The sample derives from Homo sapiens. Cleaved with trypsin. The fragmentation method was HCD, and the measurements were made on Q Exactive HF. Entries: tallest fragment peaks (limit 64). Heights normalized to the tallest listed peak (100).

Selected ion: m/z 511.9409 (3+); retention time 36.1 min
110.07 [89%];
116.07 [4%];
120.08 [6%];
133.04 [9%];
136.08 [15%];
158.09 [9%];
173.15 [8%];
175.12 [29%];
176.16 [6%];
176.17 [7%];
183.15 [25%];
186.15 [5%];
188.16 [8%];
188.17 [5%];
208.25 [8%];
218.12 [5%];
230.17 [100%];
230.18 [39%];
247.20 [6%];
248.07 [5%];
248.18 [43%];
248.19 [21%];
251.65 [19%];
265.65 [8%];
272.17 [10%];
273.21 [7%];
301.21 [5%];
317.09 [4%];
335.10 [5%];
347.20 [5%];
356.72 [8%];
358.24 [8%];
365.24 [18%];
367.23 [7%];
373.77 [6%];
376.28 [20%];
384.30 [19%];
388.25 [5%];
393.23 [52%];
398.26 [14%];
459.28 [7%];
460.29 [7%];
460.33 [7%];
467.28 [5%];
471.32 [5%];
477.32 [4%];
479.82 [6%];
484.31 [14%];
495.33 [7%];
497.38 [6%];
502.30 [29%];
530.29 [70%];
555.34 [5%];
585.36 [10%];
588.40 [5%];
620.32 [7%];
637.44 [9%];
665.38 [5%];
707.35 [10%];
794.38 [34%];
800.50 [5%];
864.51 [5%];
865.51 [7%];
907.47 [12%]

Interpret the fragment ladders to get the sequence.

The neutral mass of the precursor (m/z 511.9409, 3+) is 1532.801 Da.

y series, reading in from the C-terminus, initial value water plus a proton (19.018):
y1 175.12: +156.10 = R
y3 347.20: +172.08 = a gap that could be A + T
y4 460.29: +113.09 = L/I
y5 620.32: +160.03 = C(+57.02)
y6 707.35: +87.03 = S
y7 794.38: +87.03 = S
y8 907.47: +113.09 = L/I
Whole peptide (MH+) minus the last y ion: 626.34 = an unassigned stretch

b series, reading in from the N-terminus, initial value a proton (1.007):
b1 393.23: +392.22 = Y with the terminal +229.16
b2 530.29: +137.06 = H

b 530.29 plus y 907.47 differs from the neutral mass plus two protons by 97.06 = P

Reading, N- to C-terminus: [TMT6plex]-YHPLSSC[Carbamidomethyl]L{172.08}R (unresolved stretches are given as masses). Each L may be isoleucine.

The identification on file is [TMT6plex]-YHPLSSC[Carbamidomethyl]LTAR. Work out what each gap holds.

172.08 Da is TA, whose residues add up to 172.085.
Calculated mass 1532.797 Da; observed 1532.801 Da.

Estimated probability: 0.99
Fragment matches: 110.07 (immonium H) | 133.04 (immonium C(cam)) | 136.08 (immonium Y) | 158.09 (y1-NH3) | 175.12 (y1) | 230.17 (whole tag) | 248.07 (internal SC[Carbamidomethyl]) | 265.65 (b2^2) | 317.09 (internal SSC[Carbamidomethyl]-H2O) | 335.10 (internal SSC[Carbamidomethyl]) | 347.20 (y3) | 365.24 (a1) | 393.23 (b1) | 460.29 (y4) | 502.30 (a2) | 530.29 (b2) | 620.32 (y5) | 707.35 (y6) | 794.38 (y7) | 907.47 (y8)